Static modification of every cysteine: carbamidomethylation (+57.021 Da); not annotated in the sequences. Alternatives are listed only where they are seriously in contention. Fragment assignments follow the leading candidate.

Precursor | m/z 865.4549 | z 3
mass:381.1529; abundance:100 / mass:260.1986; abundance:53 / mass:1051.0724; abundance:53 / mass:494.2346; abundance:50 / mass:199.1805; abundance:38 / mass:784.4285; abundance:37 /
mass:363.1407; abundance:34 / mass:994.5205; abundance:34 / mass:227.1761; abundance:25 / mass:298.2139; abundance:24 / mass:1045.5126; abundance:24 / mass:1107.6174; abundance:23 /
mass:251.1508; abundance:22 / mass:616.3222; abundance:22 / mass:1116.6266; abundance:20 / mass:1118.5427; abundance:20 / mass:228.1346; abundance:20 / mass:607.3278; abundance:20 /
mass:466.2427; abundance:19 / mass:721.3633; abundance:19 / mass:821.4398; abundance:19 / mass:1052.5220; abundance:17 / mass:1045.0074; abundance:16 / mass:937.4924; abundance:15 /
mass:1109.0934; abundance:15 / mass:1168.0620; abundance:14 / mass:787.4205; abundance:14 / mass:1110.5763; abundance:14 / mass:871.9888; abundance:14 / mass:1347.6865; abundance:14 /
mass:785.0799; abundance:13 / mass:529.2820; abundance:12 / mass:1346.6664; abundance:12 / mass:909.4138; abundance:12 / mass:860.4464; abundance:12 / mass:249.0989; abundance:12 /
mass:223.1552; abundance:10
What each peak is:
199.1805: internal LL-CO
223.1552: internal HL-CO
227.1761: internal LL
228.1346: internal LN
251.1508: internal HL
260.1986: y2
363.1407: b3-H2O
381.1529: b3
466.2427: a4
494.2346: b4
607.3278: b5
616.3222: y10(2+)
721.3633: b6
784.4285: y20(3+)
871.9888: y15(2+)
909.4138: b8
937.4924: y16(2+)
994.5205: y17(2+)
1045.0074: b18(2+)
1045.5126: b18(2+) iso1
1051.0724: y18(2+)
1107.6174: y19(2+)
1116.6266: y9
1118.5427: b19(2+)
1168.0620: b20(2+)
1346.6664: y11
Assignment: DQHLLNMGILIDDRPNNEFVIK
Confidence: 99%
Modifications: none | Elemental formula: C114H184N32O35S | Precursor mass error: +4.1 ppm | Intensity explained: 82% | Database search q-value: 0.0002

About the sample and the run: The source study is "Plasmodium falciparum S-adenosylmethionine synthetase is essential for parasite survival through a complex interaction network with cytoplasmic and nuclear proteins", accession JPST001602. Sample conditions: organism: Plasmodium falciparum; strain: NF54; extract: streptavidin pull-down of biotinylated proteins; method: nanoLC-MS/MS Orbitrap Exploris 480 DDA positive mode. The sample was digested using trypsin. Fragmentation by HCD.